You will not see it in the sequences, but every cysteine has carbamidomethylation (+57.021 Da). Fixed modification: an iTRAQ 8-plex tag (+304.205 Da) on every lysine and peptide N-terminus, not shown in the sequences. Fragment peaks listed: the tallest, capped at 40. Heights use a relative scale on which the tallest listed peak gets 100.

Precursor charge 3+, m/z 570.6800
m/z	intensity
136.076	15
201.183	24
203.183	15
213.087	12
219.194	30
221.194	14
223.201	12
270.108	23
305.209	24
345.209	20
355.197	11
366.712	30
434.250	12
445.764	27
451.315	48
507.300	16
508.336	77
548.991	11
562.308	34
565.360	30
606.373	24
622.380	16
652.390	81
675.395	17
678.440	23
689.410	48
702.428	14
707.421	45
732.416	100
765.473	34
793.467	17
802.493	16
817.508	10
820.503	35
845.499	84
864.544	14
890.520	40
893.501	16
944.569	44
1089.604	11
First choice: TTVTLPN(deam)GIGK 0.99
Elemental formula: C62[13C]14H132N18[15N]2O23 | Calculated mass: 1709.0185 Da | Matched intensity: 40% | Bonds covered: 9 of 10 | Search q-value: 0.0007 | Source protein: Large ribosomal subunit protein uL1c (rpl1, A0T0C1) | Residues: 61-71 | Taxon: Phaeodactylum tricornutum | Observed mass: 1709.018 Da | Order not fixed by the main ion series: T1-T2
Ion assignments: y2 (508.336); b4-H2O (689.410); y1 (451.315); b4 (707.421); y6 (890.520); b5 (820.503); y6²⁺ (445.764); b3 (606.373); tag ion (305.209); int PN(deam)G (270.108); y4 (678.440); y5 (793.467); b2 (507.300); b5-H2O (802.493); b8 (1089.604)

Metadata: The sample originates from Phaeodactylum tricornutum. Recorded for this sample: material: cells. For digestion, trypsin was used. Acquired on LTQ Orbitrap Velos.